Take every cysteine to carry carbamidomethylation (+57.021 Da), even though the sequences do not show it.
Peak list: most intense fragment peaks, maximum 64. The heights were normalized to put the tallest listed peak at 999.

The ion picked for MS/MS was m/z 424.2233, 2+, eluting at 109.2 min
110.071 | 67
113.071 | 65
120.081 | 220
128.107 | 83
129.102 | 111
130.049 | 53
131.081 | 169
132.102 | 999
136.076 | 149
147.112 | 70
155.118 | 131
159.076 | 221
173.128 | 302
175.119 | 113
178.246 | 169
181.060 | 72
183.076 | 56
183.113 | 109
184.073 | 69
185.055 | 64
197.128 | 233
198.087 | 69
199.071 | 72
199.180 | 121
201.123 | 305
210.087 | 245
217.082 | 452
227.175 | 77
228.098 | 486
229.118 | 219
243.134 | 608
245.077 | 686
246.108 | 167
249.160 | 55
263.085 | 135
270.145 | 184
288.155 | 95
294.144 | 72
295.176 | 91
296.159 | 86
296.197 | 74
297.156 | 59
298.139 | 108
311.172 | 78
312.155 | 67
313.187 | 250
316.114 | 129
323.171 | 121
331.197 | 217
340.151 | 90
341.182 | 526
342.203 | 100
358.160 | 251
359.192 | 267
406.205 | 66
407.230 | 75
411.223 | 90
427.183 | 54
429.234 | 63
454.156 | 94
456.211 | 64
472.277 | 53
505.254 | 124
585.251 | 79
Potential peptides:
1. ASSIIDEL (95%)
Share of listed intensity explained: 41% | Backbone bonds with an ion: 5 of 7 | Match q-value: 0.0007 | Protein's organism: Homo sapiens | Specificity: one end was not made by the enzyme | Order taken from the database: A1-S2, D6-E7
Labelled peaks:
131.081: a2
132.102: y1
159.076: b2
228.098: b3-H2O
243.134: y2-H2O
246.108: b3
270.145: int(SSI-H2O)
288.155: int(SSI)
331.197: a4
341.182: b4-H2O
342.203: int(IID)
358.160: y3-H2O
359.192: b4
429.234: int(SIID)
472.277: b5

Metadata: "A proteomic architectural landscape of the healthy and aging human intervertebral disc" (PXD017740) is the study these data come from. Biological source: Homo sapiens. Sample conditions: material: intervertebral disc; extract: 4M guanidine hydrochloride extract, tryptic peptides; fraction: high pH reversed-phase fraction 2. Enzymatic digestion was performed using trypsin. Measured on Orbitrap Fusion Lumos (HCD).